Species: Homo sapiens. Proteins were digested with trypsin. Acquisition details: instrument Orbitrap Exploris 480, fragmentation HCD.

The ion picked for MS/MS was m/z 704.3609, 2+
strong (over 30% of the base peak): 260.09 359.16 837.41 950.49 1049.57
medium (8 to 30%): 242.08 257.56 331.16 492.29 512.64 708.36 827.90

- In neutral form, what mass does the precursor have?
  From (m/z − 1.00728) × 2 we get 1406.707 Da.

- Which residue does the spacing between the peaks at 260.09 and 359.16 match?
  Gap 99.07: valine (V), residue mass 99.07.

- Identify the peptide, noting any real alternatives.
  #1 GSDVVIETDFGLR [firm, 99%]

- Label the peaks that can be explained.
  492.29 y4
708.36 y6
837.41 y7
950.49 y8
1049.57 y9
260.09 b3
359.16 b4
242.08 b3-H2O
331.16 a4

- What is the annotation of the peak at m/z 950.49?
  m/z 950.49 is y8: the last 8 residues (IETDFGLR), charge 1+.

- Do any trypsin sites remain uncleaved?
  No missed sites.

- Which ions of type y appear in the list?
  y4, y6, y7, y8 and y9.